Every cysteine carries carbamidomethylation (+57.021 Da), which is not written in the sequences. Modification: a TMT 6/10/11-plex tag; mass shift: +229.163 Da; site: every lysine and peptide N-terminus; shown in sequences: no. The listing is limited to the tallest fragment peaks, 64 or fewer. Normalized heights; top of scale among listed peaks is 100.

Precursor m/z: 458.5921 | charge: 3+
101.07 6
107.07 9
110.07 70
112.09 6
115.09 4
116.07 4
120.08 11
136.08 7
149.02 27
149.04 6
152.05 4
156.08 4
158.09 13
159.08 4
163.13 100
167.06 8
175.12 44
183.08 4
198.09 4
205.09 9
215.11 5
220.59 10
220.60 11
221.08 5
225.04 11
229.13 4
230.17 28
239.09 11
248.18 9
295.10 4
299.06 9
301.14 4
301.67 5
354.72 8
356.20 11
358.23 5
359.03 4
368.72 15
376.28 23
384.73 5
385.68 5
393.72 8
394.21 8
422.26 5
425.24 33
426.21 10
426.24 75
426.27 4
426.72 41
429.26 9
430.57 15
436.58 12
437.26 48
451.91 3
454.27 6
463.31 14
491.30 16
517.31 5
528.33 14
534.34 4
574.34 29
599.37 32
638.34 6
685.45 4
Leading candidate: QAVAHM[+15.9949]DK
Confidence: 99%
Other candidates: none
Formula: C53[13C]8H102N14[15N]2O17S
Theoretical neutral mass: 1372.7539 Da
Explained intensity: 32%
Bonds covered: 7 of 7
Order taken from the database: none
What each peak is: 110.07 is imm(H), 437.26 is precursor-CH4SO+++, 599.37 is b4, 574.34 is y3-CH4SO, 230.17 is intact tag, 376.28 is y1, 491.30 is y2, 368.72 is b5++, 528.33 is b3, 429.26 is b2, 638.34 is y3, 101.07 is imm(Q), 358.23 is b1

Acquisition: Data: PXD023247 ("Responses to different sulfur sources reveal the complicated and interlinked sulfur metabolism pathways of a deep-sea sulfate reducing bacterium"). The sample is from Oceanidesulfovibrio marinus. Sample details: run type: fraction series; strain: CS1; material: cells. The protease used was trypsin. The instrument in this experiment was Q Exactive Plus; ions were fragmented by HCD.